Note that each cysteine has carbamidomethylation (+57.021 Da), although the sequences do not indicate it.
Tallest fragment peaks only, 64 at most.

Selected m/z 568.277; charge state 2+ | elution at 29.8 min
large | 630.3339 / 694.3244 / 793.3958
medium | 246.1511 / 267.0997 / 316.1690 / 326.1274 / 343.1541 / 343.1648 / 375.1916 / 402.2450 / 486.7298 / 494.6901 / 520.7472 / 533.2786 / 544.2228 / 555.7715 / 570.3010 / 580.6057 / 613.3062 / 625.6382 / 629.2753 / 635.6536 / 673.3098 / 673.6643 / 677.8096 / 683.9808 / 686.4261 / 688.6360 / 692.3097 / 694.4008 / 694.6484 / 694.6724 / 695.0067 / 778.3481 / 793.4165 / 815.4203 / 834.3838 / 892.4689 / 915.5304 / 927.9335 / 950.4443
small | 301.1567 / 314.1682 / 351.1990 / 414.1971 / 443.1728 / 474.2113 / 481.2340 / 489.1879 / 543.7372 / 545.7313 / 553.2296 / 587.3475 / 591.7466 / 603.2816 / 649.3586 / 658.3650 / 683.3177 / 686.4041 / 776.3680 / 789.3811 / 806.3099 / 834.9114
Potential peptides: {"ENVYPMNIR": "99%"}
PTMs: none | Calculated mass: 1134.5492 Da | Explained intensity: 33% | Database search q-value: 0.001 | Measured neutral mass: 1134.539 Da
Interpreted peaks:
m/z 402.2450: y3
m/z 533.2786: y4
m/z 630.3339: y5
m/z 793.3958: y6
m/z 892.4689: y7
m/z 343.1648: b3
m/z 603.2816: b5
m/z 613.3062: y5-17
m/z 776.3680: y6-17

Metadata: The protease used was trypsin.